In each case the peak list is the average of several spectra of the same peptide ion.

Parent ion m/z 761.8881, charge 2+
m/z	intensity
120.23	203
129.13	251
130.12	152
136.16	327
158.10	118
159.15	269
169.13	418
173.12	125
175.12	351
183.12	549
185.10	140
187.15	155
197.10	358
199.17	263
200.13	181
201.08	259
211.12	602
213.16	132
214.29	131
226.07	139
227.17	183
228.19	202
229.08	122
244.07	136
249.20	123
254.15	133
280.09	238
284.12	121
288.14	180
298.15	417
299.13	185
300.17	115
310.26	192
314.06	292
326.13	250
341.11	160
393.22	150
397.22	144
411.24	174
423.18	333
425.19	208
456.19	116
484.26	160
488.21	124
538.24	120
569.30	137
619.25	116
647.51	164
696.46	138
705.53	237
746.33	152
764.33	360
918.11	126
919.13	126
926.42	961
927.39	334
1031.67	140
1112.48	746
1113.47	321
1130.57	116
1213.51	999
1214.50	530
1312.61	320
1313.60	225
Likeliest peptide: LPVTWYPQDFTR
ID confidence: 0.99
Mods: none; Theoretical neutral mass: 1521.7616 Da; Matched intensity: 51%; Order taken from the database: Y6-Q8, F10-T11
Peak annotations: immonium Y = 136.16, y(1)-17 = 158.10, immonium W = 159.15, y(1) = 175.12, a(2) = 183.12, b(2) = 211.12, b(3) = 310.26, b(4)-18 = 393.22, b(4) = 411.24, y(3) = 423.18, y(4) = 538.24, a(5) = 569.30, y(11)^2+ = 705.53, y(6)-17 = 746.33, y(7) = 926.42, y(7) isotope = 927.39, y(8) = 1112.48, y(8) isotope = 1113.47, y(9) = 1213.51, y(9) isotope = 1214.50, y(10) = 1312.61, y(10) isotope = 1313.60

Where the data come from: The sample was prepared from Zea mays. Spectra were acquired by HCD fragmentation. Fragment tolerance: 0.5 m/z.